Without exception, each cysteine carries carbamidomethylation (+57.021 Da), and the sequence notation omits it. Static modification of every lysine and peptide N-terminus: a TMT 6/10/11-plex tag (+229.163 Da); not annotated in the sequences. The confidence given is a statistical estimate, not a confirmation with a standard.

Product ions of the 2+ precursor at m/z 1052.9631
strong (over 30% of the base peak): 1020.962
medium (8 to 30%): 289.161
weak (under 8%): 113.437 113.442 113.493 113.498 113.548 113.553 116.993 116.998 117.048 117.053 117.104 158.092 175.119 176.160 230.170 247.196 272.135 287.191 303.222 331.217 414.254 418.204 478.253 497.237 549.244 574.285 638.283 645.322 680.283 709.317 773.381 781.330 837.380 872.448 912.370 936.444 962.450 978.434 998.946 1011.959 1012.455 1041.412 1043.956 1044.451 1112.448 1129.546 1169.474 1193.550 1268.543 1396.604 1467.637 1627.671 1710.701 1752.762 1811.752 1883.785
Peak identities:
175.119	y1
289.161	y2
418.204	y3
549.244	y4
680.283	y5
781.330	y6
912.370	y7
1041.412	y8
1112.448	y9
1169.474	y10
1268.543	y11
1396.604	y12
1467.637	y13
1627.671	y14
331.217	b1
478.253	b2
638.283	b3
709.317	b4
837.380	b5
936.444	b6
1193.550	b9
158.092	y1-17
272.135	y2-17
1710.701	y15-64
414.254	b2-64
574.285	b3-64
645.322	b4-64
773.381	b5-64
872.448	b6-64
1129.546	b9-64
1752.762	b14-64
303.222	a1
1020.962	prec-64(2+)
1043.956	prec-18(2+)
1044.451	prec-17(2+)
230.170	tag ion
Interpretation: TM(ox)CAQVGAEMTMMENR (confidence 0.99)
Modified residues: oxidation on M2
Theoretical neutral mass: 2103.9083 Da
Intensity explained: 81%
Cleavages seen: 15 of 15
Protein match: Adenylyl-sulfate reductase subunit alpha (DQK91_00230, A0A6P1ZPA3)
Location: 262-277
Cleavage: one end was not made by the enzyme
Order not shown by the fragments: none

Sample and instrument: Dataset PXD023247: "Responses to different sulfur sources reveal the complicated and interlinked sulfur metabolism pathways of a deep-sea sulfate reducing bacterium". The sample under study is from Oceanidesulfovibrio marinus. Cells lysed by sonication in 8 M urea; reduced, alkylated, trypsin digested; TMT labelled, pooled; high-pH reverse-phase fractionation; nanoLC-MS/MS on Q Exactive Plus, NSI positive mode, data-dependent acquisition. Experimental condition: run type: fraction series; strain: CS1; material: cells. Digestion protease: trypsin. Mass spectrometer: Q Exactive Plus. Fragmentation method: HCD.